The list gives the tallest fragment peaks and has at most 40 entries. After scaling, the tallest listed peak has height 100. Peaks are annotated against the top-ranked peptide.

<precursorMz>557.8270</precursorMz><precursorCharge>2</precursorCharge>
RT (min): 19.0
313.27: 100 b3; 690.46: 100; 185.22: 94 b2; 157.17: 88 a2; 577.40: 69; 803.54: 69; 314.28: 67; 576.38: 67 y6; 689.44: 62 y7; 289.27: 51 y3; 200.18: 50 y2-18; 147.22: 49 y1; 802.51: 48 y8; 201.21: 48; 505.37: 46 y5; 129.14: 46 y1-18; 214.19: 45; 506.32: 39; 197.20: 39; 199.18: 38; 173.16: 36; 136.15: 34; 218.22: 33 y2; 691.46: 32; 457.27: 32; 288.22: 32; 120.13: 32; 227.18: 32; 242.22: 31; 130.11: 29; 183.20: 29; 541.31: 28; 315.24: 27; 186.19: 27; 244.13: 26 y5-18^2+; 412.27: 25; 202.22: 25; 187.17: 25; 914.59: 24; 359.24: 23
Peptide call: LAQILASEAAK (99%)
Mods: none
Molecular formula: C49H87N13O16
Calculated monoisotopic mass: 1113.6394 Da
Mass error: +0.1 ppm
Explained intensity: 42%
Backbone bonds with an ion: 8 of 10
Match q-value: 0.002
Source protein: Stomatin-like protein 2, mitochondrial (LOC412323, A0A7M7R666)
Residues: 247-257
Organism: Apis mellifera
Neutral mass: 1113.639 Da
Order not shown by the fragments: L1-A2, S7-E8

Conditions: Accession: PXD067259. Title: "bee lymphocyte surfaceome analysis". Sample species: Apis mellifera. Recorded for this sample: material: hemocytes; extract: cell-surface tryptic shaving peptides. Proteolytic enzyme: trypsin. Precursors were fragmented using HCD; instrument: Orbitrap Exploris 240. Fragment masses are of low resolution, good to about 0.5 m/z.